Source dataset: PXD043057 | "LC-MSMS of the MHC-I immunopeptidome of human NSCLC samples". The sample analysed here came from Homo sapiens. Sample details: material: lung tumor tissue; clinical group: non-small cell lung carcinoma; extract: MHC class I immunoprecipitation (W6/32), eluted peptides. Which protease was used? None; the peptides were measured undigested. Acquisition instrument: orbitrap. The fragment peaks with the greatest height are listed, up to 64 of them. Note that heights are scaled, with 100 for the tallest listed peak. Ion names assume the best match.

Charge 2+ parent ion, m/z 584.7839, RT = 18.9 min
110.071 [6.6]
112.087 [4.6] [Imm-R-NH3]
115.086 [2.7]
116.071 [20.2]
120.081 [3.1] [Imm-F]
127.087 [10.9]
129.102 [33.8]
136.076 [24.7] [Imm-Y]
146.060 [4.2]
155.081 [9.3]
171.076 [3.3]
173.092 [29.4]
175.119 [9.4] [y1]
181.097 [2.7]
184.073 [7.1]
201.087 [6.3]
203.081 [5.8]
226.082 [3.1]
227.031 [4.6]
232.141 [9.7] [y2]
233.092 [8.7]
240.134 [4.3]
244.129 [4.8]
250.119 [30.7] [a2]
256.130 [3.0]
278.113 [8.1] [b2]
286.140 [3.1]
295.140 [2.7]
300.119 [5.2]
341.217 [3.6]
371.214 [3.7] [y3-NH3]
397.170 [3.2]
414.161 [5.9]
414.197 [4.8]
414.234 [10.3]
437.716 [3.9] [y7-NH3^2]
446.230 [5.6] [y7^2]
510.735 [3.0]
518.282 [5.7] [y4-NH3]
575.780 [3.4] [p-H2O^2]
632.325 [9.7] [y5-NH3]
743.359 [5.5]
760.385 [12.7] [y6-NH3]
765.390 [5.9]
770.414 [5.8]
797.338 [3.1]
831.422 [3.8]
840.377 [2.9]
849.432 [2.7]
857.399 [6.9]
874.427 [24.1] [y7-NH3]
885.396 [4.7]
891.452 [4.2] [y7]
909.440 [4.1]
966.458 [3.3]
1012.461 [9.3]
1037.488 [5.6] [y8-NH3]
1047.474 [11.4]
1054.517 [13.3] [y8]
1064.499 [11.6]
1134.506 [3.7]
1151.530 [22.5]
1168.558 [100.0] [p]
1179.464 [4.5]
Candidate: NYNQNFRGR
Match confidence: near certain, 98%
Close rivals: n/a
PTMs: none
Molecular formula: C49H73N19O15
Theoretical neutral mass: 1167.5534 Da
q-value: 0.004
From protein: Heterogeneous nuclear ribonucleoprotein U (HNRNPU, Q00839)
Position in protein: 781-789
Residues the ladder does not order: N3-R7